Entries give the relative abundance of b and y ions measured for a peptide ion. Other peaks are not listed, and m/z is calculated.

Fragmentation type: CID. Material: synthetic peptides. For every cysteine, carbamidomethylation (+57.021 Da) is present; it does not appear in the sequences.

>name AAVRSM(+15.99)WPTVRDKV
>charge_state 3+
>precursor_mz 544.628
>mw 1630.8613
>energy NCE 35
Mass | height | Annotation
---: | ---: | ---:
242.150 | 4 | b3
243.145 | 2 | b5++
246.181 | 7 | y2
316.663 | 4 | b6++
359.216 | 2 | y6++
398.251 | 15 | b4
407.743 | 36 | y7++
409.703 | 15 | b7++
458.229 | 9 | b8++
500.782 | 31 | y8++
508.753 | 20 | b9++
517.309 | 91 | y4
616.378 | 18 | y5
617.816 | 7 | y10++
632.318 | 49 | b6
636.338 | 5 | b11++
693.851 | 47 | b12++
695.867 | 15 | y11++
717.425 | 31 | y6
745.401 | 42 | y12++
757.898 | 100 | b13++
780.919 | 5 | y13++
814.478 | 75 | y7
818.398 | 42 | b7
1000.557 | 4 | y8
END

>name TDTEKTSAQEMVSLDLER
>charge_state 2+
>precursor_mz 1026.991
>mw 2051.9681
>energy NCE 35
Mass | height | Annotation
---: | ---: | ---:
417.246 | 16 | y3
447.172 | 5 | b4
481.725 | 2 | b9++
532.273 | 12 | y4
546.246 | 1 | b10++
575.267 | 12 | b5
610.303 | 5 | y10++
645.357 | 11 | y5
645.822 | 7 | y11++
661.301 | 4 | b12++
676.315 | 9 | b6
732.389 | 47 | y6
739.861 | 1 | y13++
763.347 | 6 | b7
803.909 | 39 | y14++
818.872 | 5 | b15++
831.457 | 15 | y7
834.384 | 14 | b8
868.430 | 10 | y15++
875.414 | 7 | b16++
918.954 | 42 | y16++
939.935 | 11 | b17++
962.498 | 100 | y8
976.467 | 3 | y17++
1091.540 | 33 | y9
1219.599 | 39 | y10
1222.526 | 6 | b11
1290.636 | 24 | y11
1321.594 | 23 | b12
1377.668 | 59 | y12
1408.626 | 7 | b13
1478.716 | 68 | y13
1521.710 | 3 | b14
1606.811 | 7 | y14
1636.737 | 17 | b15
1749.821 | 6 | b16
1878.864 | 3 | b17
END

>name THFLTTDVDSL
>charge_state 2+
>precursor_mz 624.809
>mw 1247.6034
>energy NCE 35
Mass | height | Annotation
---: | ---: | ---:
219.134 | 9 | y2
239.114 | 2 | b2
334.161 | 13 | y3
386.182 | 2 | b3
408.698 | 2 | b7++
433.229 | 2 | y4
458.232 | 5 | b8++
499.266 | 11 | b4
515.746 | 15 | b9++
548.256 | 5 | y5
559.262 | 100 | b10++
574.285 | 2 | y10++
600.314 | 13 | b5
649.304 | 5 | y6
701.362 | 8 | b6
750.352 | 8 | y7
816.389 | 14 | b7
915.457 | 37 | b8
1010.504 | 2 | y9
1030.484 | 24 | b9
1117.516 | 11 | b10
END

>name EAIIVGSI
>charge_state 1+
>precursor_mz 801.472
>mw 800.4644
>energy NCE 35
Mass | height | Annotation
---: | ---: | ---:
276.155 | 3 | y3
314.171 | 25 | b3
375.224 | 15 | y4
427.255 | 47 | b4
488.308 | 28 | y5
526.324 | 84 | b5
583.345 | 38 | b6
601.392 | 7 | y6
670.377 | 100 | b7
672.429 | 4 | y7
END

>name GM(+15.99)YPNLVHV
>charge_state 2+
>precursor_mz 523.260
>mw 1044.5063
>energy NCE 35
Mass | height | Annotation
---: | ---: | ---:
205.064 | 27 | b2
255.145 | 9 | y2
339.700 | 5 | y6++
354.214 | 9 | y3
368.127 | 42 | b3
421.232 | 16 | y7++
464.721 | 13 | b8++
465.180 | 8 | b4
467.298 | 4 | y4
494.750 | 5 | y8++
579.223 | 1 | b5
581.341 | 4 | y5
678.393 | 100 | y6
692.307 | 7 | b6
791.376 | 7 | b7
841.457 | 61 | y7
END